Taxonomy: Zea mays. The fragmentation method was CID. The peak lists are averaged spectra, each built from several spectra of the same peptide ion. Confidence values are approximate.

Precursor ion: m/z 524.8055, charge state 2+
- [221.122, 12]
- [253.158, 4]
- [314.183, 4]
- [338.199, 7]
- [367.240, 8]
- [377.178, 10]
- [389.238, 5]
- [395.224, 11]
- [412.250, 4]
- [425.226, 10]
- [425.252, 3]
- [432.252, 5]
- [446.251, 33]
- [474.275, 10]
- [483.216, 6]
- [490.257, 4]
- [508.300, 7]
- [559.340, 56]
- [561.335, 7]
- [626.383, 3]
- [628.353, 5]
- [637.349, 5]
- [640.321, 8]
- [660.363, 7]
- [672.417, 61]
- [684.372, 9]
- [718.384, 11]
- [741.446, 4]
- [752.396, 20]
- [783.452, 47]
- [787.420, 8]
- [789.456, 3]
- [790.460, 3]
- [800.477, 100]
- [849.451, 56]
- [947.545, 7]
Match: TFQILGLEK
How sure: 99%
Runners-up: none close
Modifications: none
Elemental formula: C49H81N11O14
Share of listed intensity explained: 63%
Order taken from the database: L7-K9
Ions assigned:
- [221.122, 12] a2
- [253.158, 4] unknown
- [314.183, 4] unknown
- [338.199, 7] unknown
- [367.240, 8] unknown
- [377.178, 10] b3
- [389.238, 5] y3
- [395.224, 11] unknown
- [412.250, 4] internal-QILG
- [425.226, 10] unknown
- [425.252, 3] unknown
- [432.252, 5] unknown
- [446.251, 33] y4
- [474.275, 10] y8(2+)
- [483.216, 6] unknown
- [490.257, 4] b4
- [508.300, 7] unknown
- [559.340, 56] y5
- [561.335, 7] unknown
- [626.383, 3] unknown
- [628.353, 5] unknown
- [637.349, 5] unknown
- [640.321, 8] unknown
- [660.363, 7] b6
- [672.417, 61] y6
- [684.372, 9] unknown
- [718.384, 11] unknown
- [741.446, 4] unknown
- [752.396, 20] unknown
- [783.452, 47] y7-NH3
- [787.420, 8] unknown
- [789.456, 3] unknown
- [790.460, 3] unknown
- [800.477, 100] y7
- [849.451, 56] unknown
- [947.545, 7] y8